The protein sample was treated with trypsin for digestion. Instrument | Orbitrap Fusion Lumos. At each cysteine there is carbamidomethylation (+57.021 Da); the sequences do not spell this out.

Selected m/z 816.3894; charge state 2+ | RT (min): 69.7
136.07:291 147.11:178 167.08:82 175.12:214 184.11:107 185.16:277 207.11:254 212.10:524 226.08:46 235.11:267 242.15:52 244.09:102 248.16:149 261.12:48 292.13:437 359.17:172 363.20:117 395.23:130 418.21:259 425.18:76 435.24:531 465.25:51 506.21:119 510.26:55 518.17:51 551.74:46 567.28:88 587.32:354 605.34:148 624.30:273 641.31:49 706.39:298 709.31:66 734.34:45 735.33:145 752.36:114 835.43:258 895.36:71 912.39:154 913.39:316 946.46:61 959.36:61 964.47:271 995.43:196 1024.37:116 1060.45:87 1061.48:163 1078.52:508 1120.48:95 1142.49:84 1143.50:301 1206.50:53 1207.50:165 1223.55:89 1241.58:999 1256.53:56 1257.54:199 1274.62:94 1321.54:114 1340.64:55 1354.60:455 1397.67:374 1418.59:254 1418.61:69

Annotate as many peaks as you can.
175.12 y1 | 435.24 y3 | 605.34 y5 | 706.39 y6 | 835.43 y7 | 964.47 y8 | 1078.52 y9 | 1241.58 y10 | 1340.64 y11 | 1397.67 y12 | 235.11 b2 | 292.13 b3 | 418.21 y3-NH3 | 946.46 y8-H2O | 207.11 a2 | 226.08 internal-NE-H2O | 244.09 internal-NE | 261.12 internal-PY

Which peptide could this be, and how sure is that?
AYGVYNEETGIPYR, confident